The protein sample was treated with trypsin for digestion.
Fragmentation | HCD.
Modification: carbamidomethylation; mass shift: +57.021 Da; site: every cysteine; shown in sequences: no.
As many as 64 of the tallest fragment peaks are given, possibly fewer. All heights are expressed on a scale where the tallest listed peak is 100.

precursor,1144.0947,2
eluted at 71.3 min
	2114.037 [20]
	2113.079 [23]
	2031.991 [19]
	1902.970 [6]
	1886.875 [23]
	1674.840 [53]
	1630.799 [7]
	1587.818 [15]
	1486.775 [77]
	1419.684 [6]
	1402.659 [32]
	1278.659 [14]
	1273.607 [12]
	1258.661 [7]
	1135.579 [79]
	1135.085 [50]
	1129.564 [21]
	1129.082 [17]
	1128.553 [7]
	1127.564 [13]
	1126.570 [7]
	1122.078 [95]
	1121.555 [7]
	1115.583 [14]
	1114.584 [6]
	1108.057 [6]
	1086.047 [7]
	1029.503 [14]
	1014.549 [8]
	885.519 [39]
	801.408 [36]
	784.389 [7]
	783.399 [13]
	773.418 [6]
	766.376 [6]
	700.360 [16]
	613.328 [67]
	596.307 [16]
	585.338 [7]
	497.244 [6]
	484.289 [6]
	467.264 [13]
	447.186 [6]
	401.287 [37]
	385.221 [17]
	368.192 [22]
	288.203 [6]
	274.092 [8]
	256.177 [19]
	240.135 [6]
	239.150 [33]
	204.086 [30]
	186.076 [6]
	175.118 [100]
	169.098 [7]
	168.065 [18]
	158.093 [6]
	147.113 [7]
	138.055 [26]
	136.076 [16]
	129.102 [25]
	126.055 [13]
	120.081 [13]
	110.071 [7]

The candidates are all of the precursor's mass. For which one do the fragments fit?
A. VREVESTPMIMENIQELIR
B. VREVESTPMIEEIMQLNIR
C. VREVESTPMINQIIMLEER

Answer A: VREVESTPMIMENIQELIR.

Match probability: 99%
Identified fragments:
* 158.093 = y1-NH3
* 175.118 = y1
* 239.150 = b2-NH3
* 256.177 = b2
* 288.203 = y2
* 368.192 = b3-NH3
* 385.221 = b3
* 401.287 = y3
* 467.264 = b4-NH3
* 484.289 = b4
* 585.338 = a5
* 596.307 = b5-NH3
* 613.328 = b5
* 700.360 = b6
* 773.418 = a7
* 783.399 = b7-H2O
* 784.389 = b7-NH3
* 801.408 = b7
* 885.519 = y7
* 1014.549 = y8
* 1029.503 = b9
* 1086.047 = y18-NH3²⁺
* 1128.553 = y9-NH3
* 1135.085 = parent-H2O²⁺
* 1135.579 = parent-NH3²⁺
* 1258.661 = y10
* 1273.607 = b11
* 1402.659 = b12
* 1486.775 = y12
* 1587.818 = y13
* 1674.840 = y14
* 1886.875 = b16
* 1902.970 = y16
* 2031.991 = y17
* 2113.079 = b18